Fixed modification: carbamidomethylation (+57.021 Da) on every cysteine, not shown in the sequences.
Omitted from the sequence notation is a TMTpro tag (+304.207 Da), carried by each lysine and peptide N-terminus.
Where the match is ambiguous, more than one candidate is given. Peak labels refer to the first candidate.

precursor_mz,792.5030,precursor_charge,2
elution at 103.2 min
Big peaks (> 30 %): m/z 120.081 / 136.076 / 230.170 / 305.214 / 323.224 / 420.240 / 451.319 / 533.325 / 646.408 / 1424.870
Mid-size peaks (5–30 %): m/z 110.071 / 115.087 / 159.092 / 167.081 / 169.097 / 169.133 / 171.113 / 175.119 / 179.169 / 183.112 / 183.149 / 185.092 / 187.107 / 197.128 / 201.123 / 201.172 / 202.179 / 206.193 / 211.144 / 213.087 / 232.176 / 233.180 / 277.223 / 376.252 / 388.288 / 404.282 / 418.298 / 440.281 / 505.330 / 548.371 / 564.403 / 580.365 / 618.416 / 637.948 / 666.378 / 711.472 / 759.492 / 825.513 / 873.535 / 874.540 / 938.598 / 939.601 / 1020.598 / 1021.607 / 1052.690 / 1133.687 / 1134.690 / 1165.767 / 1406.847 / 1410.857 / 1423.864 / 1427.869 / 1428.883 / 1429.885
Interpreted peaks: 120.081: Imm-F, 305.214: cleaved tag, 420.240: b1, 451.319: y1, 505.330: a2, 533.325: b2, 564.403: y2, 618.416: a3, 646.408: b3, 711.472: y3, 759.492: b4, 825.513: y4, 873.535: b5, 874.540: b5 M+1, 938.598: y5, 1020.598: b6, 1133.687: b7
Rank 1: DILINFLK
Estimated confidence: secure
Modifications: only the fixed ones
Chemical formula: C63[13C]14H128N12[15N]4O18
Theoretical neutral mass: 1582.9944 Da
Mass error: -1.8 ppm
Intensity explained: 46%
Backbone bonds with an ion: 7 of 7
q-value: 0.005
Protein match: N-acetylneuraminate lyase (NPL, Q9BXD5)
Protein's organism: Homo sapiens
Observed mass: 1582.991 Da
Residues the ladder does not order: none

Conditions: Sampled organism(s): Homo sapiens. Enzymatic digestion was performed using trypsin. Run on Orbitrap Exploris 480, fragmented with HCD.